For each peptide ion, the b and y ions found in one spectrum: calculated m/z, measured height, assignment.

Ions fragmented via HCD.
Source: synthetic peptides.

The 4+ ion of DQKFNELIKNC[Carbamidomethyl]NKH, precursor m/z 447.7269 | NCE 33
156.077;100% = y1,
244.093;12% = b2,
279.626;1% = y4++,
284.172;2% = y2,
305.161;2% = y7+++,
336.648;4% = y5++,
342.855;4% = y8+++,
372.188;2% = b3,
398.215;2% = y3,
400.695;24% = y6++,
457.237;35% = y7++,
472.907;2% = y11+++,
502.245;3% = b12+++,
513.779;13% = y8++,
515.605;6% = y12+++,
519.256;7% = b4,
558.245;5% = y4,
578.301;5% = y9++,
633.299;2% = b5,
635.322;4% = y10++,
672.288;11% = y5,
708.856;3% = y11++,
762.342;3% = b6,
800.383;6% = y6,
913.467;2% = y7

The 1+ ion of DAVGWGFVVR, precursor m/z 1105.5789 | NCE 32
175.119;31% = y1,
187.071;2% = b2,
274.187;4% = y2,
286.140;3% = b3,
343.161;7% = b4,
373.256;2% = y3,
520.324;3% = y4,
529.241;5% = b5,
577.346;5% = y5,
586.262;13% = b6,
733.330;10% = b7,
763.425;3% = y6,
820.446;3% = y7,
832.399;5% = b8,
919.515;3% = y8,
931.467;1% = b9,
990.552;100% = y9

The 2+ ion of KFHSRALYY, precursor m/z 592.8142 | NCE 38
182.081;22% = y1,
276.171;11% = b2,
345.145;16% = y2,
364.204;3% = b6++,
420.746;9% = b7++,
455.233;29% = y7++,
502.277;6% = b8++,
529.266;3% = y4,
656.363;4% = b5,
685.367;11% = y5,
727.400;7% = b6,
772.399;67% = y6,
840.484;12% = b7,
909.458;100% = y7,
1056.526;62% = y8

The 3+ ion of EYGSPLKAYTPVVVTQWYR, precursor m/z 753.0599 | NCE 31
175.119;10% = y1,
293.113;6% = b2,
338.182;7% = y2,
350.135;2% = b3,
377.188;2% = y5++,
437.167;3% = b4,
524.262;12% = y3,
574.317;7% = y9++,
604.303;5% = b11++,
624.840;2% = y10++,
647.304;1% = b6,
652.320;18% = y4,
653.838;3% = b12++,
703.372;2% = b13++,
753.368;100% = y5,
775.398;2% = b7,
805.938;2% = y13++,
846.436;4% = b8,
852.436;51% = y6,
911.007;2% = y15++,
951.505;53% = y7,
983.033;1% = y17++,
1009.499;5% = b9,
1050.573;10% = y8,
1110.547;13% = b10,
1147.626;22% = y9,
1248.674;3% = y10,
1306.668;7% = b12,
1405.736;2% = b13,
1411.737;3% = y11,
1482.774;2% = y12